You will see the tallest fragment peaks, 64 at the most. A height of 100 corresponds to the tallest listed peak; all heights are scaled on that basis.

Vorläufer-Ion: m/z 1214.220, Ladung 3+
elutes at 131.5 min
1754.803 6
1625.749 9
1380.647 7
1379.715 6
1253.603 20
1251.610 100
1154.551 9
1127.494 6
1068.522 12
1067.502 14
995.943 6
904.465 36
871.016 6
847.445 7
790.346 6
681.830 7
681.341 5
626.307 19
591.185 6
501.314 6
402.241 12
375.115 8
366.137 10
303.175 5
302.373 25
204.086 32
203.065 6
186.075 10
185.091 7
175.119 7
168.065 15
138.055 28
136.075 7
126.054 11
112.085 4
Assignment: SDGDTDSVSTMVVHDVEEISGTQPSYGGGTMVVQR
How sure: 0.90
Molecular formula: C149H238N42O60S2
Monoisotopic mass: 3639.6305 Da
Backbone bonds with an ion: 12 of 34
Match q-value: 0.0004
Source protein: Misshapen-like kinase 1 (Mink1, Q9JM52)
Species: Mus musculus
Residues the ladder does not order: S1-D2, G3-D4, T5-D6, S7-Q23, G28-M31
What each peak is: 1251.610: y12, 904.465: y9, 626.307: y12^2, 1067.502: y10, 402.241: y3, 1068.522: y10 iso1, 1154.551: y11, 375.115: b4, 175.119: y1, 847.445: y8, 136.075: immonium Y, 681.830: y13-NH3^2, 185.091: internal-PS, 1380.647: y26-NH3^2, 591.185: b6, 501.314: y4, 203.065: b2, 303.175: y2, 681.341: y13-H2O^2, 112.085: immonium R-NH3

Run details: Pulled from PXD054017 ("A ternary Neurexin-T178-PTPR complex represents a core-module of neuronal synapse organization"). Organisms in this study: Mus musculus and Rattus norvegicus. Conditions of this sample: material: brain membrane fraction; treatment: none (input membranes); method: Q Exactive HF-X, HCD top25. Protein digestion was performed with trypsin. The peptide ions were fragmented by HCD.